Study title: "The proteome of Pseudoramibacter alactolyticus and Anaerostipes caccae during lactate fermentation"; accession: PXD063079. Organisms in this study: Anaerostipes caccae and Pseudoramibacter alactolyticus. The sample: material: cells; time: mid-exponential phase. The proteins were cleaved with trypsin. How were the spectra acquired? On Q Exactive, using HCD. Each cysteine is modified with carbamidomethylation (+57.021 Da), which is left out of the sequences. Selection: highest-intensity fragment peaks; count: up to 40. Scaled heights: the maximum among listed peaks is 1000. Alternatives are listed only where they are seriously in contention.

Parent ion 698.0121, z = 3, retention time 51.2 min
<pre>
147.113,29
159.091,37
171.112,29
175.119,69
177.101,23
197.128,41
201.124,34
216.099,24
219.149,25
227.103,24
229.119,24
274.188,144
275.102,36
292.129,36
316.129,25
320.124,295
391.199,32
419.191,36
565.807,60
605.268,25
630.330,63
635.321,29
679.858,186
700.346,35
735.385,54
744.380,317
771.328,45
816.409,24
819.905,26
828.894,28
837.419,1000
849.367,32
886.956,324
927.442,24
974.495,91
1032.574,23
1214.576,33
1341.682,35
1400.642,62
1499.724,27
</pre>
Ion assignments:
- 175.119: y1
- 274.188: y2
- 635.321: y5
- 974.495: y8
- 565.807: y9++
- 630.330: y10++
- 679.858: y11++
- 744.380: y12++
- 837.419: y13++
- 886.956: y14++
- 320.124: b3
- 419.191: b4
- 605.268: b5
- 1341.682: y11-NH3
- 735.385: y12-H2O++
- 292.129: a3
- 391.199: a4
- 201.124: int. EV-CO
- 227.103: int. PE
- 229.119: int. EV
- 316.129: int. WE
- 159.091: imm W
Proposed sequence: DGFVWEVERPELTMEVR [confident]
Mods: none | Formula: C93H142N24O29S | Precursor error: +2.4 ppm | Explained intensity: 84% | Cleavages seen: 10 of 16 | Protein's organism: Anaerostipes caccae